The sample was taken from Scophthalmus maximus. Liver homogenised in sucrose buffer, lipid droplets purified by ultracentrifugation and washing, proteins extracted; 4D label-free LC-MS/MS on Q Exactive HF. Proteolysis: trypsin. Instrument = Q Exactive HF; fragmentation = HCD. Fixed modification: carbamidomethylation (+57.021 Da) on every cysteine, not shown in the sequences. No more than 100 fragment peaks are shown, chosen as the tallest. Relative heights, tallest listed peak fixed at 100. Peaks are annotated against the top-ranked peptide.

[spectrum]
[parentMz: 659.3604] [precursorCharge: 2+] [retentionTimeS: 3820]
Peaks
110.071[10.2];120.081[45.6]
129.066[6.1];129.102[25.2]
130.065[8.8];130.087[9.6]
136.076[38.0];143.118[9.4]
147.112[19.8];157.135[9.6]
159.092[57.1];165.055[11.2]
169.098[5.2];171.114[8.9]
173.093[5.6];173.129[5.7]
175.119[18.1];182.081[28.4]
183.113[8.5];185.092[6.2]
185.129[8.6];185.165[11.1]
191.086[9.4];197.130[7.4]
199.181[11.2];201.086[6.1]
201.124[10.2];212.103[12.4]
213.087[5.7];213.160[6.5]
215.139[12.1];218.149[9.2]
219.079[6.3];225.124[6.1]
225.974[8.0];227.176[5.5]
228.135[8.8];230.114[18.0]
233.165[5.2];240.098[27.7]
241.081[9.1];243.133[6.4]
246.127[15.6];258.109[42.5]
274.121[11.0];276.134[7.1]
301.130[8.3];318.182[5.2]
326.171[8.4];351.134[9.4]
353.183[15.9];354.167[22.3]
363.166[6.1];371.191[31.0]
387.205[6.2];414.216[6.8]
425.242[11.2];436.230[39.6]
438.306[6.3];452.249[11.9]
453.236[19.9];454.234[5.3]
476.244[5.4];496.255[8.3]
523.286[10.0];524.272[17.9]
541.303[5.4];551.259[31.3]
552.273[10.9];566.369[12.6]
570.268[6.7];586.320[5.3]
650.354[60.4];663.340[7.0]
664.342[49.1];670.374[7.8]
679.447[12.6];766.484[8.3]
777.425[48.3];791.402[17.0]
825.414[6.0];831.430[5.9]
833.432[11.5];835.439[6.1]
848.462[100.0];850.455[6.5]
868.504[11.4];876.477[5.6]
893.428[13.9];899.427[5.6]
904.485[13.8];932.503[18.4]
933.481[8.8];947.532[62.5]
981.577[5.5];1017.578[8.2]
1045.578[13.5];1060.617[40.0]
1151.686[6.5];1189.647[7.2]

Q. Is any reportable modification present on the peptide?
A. Yes. To report: deamidation on N8.

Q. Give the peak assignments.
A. 175.12: y(1) +R, 436.23: y(4) +GFG, 551.26: y(5) +N(deam), 664.34: y(6) +I, 777.43: y(7) +L, 848.46: y(8) +A, 947.53: y(9) +V, 1060.62: y(10) +I, 258.11: b(2) +QE, 371.19: b(3) +I, 541.30: b(5) +VA, 831.43: y(8)-17, 240.10: b(2)-18, 241.08: b(2)-17, 353.18: b(3)-18, 354.17: b(3)-17, 452.25: b(4)-18, 453.24: b(4)-17, 523.29: b(5)-18, 524.27: b(5)-17, 230.11: a(2), 650.35: parent-18(2+), 143.12: internal VA-28, 157.14: internal AL-28, 171.11: internal VA, 185.13: internal AL, 185.17: internal IV-28, 199.18: internal LI-28, 213.16: internal IV, 215.14: internal EI-28, 225.12: internal EI-18, 227.18: internal LI, 243.13: internal EI, 120.08: F immonium

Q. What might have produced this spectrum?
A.
1. QEIVALIN(deam)GFGR - 99%

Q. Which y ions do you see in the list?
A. y1, y4, y5, y6, y7, y8, y9 and y10.